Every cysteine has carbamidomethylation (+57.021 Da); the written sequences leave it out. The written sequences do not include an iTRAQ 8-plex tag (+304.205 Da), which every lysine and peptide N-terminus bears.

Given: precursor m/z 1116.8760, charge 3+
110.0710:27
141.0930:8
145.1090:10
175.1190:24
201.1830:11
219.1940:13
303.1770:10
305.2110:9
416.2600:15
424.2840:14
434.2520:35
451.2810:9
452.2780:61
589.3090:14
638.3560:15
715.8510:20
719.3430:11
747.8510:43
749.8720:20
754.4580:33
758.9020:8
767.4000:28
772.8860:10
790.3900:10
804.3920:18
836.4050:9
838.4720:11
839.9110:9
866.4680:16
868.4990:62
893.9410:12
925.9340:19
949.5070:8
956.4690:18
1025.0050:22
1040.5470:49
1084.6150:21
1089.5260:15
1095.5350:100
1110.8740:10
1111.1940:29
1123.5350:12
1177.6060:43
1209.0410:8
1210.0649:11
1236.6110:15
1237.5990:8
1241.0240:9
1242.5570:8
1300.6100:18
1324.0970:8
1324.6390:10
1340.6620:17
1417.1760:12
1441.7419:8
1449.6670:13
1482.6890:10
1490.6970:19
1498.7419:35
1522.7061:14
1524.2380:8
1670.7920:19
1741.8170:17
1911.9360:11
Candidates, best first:
  FWEVM[+15.9949]SAEHGIAGDGTYHGDNPLQLQR | very high, 99%
Error: +3.7 ppm
Intensity explained: 72%
Bonds covered: 19 of 26
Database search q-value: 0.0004
Protein match: Tubulin beta chain (Q5G928)
Precursor neutral mass: 3347.606 Da
Annotated peaks:
- 110.0710: immonium H
- 175.1190: y1
- 303.1770: y2
- 305.2110: tag ion
- 416.2600: y3
- 424.2840: a1
- 452.2780: b1
- 589.3090: y10²⁺
- 638.3560: b2
- 719.3430: b9²⁺
- 747.8510: b10²⁺
- 749.8720: y13²⁺
- 754.4580: y6
- 767.4000: b3
- 804.3920: b11²⁺
- 838.4720: a4
- 839.9110: b12²⁺
- 866.4680: b4
- 868.4990: y7
- 925.9340: b14²⁺
- 949.5070: b5-CH4SO
- 956.4690: y18²⁺
- 1025.0050: y19²⁺
- 1040.5470: y9
- 1089.5260: y20²⁺
- 1095.5350: parent-CH4SO³⁺
- 1110.8740: parent-H2O³⁺
- 1111.1940: parent-NH3³⁺
- 1177.6060: y10
- 1236.6110: b8-CH4SO
- 1300.6100: b8
- 1340.6620: y11
- 1498.7419: y13
- 1670.7920: y15
- 1741.8170: y16
- 1911.9360: y18

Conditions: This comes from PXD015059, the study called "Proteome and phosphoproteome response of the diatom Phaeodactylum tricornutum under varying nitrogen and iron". The sample under study is from Phaeodactylum tricornutum. Sample conditions: material: cells. Peptides were produced with trypsin as the protease. Mass spectrometer used: LTQ Orbitrap Velos.